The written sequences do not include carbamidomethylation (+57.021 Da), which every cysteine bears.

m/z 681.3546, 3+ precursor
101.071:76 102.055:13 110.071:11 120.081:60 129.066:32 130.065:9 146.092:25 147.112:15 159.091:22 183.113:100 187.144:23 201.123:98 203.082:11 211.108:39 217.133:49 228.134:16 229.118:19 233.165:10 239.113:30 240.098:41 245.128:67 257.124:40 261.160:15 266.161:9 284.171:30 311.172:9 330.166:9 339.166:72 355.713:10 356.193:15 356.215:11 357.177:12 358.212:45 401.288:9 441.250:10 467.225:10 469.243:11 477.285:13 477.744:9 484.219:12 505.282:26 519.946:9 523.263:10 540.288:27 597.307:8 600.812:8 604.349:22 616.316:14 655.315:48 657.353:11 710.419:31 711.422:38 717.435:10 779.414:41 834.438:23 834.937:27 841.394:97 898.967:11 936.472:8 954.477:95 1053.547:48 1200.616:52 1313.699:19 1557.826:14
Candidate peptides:
1. EVQQPFLFVLWDQQHK | very strong, 99%
Modifications: none; Theoretical neutral mass: 2041.0421 Da; Neutral mass: 2041.042 Da; Stretches of unproven order: E1-V2, P5-F6
Assigned peaks:
y_1	147.112
y_2	284.171
y_4	540.288
y_5	655.315
y_6	841.394
y_7	954.477
y_7^2	477.744
y_8	1053.547
y_9	1200.616
y_9^2	600.812
y_10	1313.699
y_10^2	657.353
y_12	1557.826
y_12^2	779.414
b_2	229.118
b_3	357.177
y_2-H2O	266.161
y_4-NH3	523.263
y_7-H2O	936.472
y_13-H2O^2	834.438
y_13-NH3^2	834.937
y_14-NH3^2	898.967
b_2-H2O	211.108
b_3-H2O	339.166
b_4-H2O	467.225
a_1	102.055
a_2	201.123
internal-PF-CO	217.133
internal-VQ	228.134
internal-FL-CO	233.165
internal-PF	245.128
internal-QQ	257.124
internal-FL	261.160
internal-VQQ	356.193
internal-PFL	358.212
internal-PFLF	505.282
internal-PFLFV	604.349
internal-PFLFVL	717.435
imm. Q	101.071
imm. H	110.071
imm. F	120.081
imm. W	159.091

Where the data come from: Taxon: Homo sapiens. Experimental condition: extract: depleted plasma, basic reversed-phase peptide fraction; fraction: 8. The spectra were recorded with HCD fragmentation.